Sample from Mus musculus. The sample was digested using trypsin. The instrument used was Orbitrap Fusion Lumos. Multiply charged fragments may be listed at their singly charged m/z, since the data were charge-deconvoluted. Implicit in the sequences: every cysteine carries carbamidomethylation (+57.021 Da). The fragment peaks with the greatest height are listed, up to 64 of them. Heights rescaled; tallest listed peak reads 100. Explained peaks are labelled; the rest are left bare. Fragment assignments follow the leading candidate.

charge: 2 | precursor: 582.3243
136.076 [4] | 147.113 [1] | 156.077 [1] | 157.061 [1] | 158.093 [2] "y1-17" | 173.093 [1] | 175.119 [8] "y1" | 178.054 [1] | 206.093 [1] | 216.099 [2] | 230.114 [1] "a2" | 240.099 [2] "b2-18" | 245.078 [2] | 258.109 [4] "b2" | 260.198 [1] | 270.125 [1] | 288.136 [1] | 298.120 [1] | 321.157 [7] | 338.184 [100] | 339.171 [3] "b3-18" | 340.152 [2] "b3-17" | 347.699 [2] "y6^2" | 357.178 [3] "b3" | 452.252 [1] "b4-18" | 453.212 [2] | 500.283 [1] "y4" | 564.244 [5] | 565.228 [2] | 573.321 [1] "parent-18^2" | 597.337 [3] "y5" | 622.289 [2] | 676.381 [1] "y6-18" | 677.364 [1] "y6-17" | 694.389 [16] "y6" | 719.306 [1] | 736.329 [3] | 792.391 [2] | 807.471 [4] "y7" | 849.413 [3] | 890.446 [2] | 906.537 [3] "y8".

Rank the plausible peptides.
QEVLPPPIDR (near certain, 99%)